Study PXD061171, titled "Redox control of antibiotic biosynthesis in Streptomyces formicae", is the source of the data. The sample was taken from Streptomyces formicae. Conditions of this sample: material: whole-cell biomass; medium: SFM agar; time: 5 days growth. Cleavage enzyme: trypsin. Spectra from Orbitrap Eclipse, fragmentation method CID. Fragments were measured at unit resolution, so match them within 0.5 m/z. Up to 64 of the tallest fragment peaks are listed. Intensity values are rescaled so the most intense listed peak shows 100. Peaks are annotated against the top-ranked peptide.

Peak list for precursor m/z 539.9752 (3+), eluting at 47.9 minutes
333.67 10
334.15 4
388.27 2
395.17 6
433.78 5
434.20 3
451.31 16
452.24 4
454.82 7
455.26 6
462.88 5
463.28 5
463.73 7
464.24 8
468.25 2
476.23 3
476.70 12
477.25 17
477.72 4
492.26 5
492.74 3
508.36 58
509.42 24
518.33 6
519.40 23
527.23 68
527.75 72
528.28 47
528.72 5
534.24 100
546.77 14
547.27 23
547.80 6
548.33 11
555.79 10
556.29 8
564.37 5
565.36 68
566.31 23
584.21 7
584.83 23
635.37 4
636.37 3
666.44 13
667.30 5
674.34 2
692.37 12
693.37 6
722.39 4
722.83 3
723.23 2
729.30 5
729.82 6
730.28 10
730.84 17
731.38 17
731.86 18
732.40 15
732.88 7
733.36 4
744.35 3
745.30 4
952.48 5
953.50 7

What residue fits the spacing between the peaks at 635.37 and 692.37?
The spacing of 57.00 matches glycine (G), whose residue mass is 57.02.

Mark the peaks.
y1 451.31
y2 508.36
y3 565.36
y4 666.44
y4^2+ 333.67
y6^2+ 464.24
y7^2+ 492.26
b2 477.25
b4 635.37
b5 692.37
b7 952.48
b7^2+ 476.70
b8^2+ 527.75
b9^2+ 555.79
b5-18 674.34
b9-18^2+ 546.77
p-18^3+ 534.24
y1 isotope 452.24
y2 isotope 509.42
y3 isotope 566.31
y4 isotope 667.30
b5 isotope 693.37

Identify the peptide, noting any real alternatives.
#1 [TMTpro]-TAASGPYTGGK[TMTpro]	99%

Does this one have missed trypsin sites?
No.

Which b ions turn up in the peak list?
b2, b4, b5, b7, b8 and b9.

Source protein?
Ferric nitrobindin-like protein (KY5_3785c, A0A291QBG2), residues 121 to 131.

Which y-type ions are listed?
y1, y2, y3, y4, y6 and y7.